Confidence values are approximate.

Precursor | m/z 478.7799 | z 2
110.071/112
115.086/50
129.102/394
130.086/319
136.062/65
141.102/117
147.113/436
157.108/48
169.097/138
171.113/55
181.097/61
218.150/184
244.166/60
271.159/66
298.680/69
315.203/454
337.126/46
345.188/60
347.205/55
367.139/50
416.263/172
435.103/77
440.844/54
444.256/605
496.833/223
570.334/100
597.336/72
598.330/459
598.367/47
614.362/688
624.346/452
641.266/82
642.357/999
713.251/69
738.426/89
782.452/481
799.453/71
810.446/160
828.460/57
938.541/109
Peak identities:
m/z 147.113: y1
m/z 218.150: y2
m/z 315.203: y3
m/z 345.188: b3
m/z 444.256: b4
m/z 271.159: b5 2+
m/z 642.357: b6
m/z 810.446: b8
m/z 129.102: y1-H2O
m/z 130.086: y1-NH3
m/z 624.346: b6-H2O
m/z 416.263: a4
m/z 614.362: a6
m/z 782.452: a8
m/z 141.102: int. PA-CO
m/z 169.097: int. PA
Rank 1: RSTVPTPAK [high]
Modified residues: none | Calculated mass: 955.5451 Da | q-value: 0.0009 | From protein: Neuroepithelial cell-transforming gene 1 protein (NET1, Q7Z628) | Organism: Homo sapiens | Observed mass: 955.545 Da

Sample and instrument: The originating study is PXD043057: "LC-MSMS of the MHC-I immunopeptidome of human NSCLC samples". Origin (species): Homo sapiens. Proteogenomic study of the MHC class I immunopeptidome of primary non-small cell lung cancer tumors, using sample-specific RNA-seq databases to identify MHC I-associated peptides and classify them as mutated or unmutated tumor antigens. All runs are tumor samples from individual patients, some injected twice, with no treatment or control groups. Sample conditions: material: lung tumor tissue; clinical group: non-small cell lung carcinoma; extract: MHC class I immunoprecipitation (W6/32), eluted peptides. The peptides went into the measurement without being digested by a protease. Mass spectrometer used: orbitrap.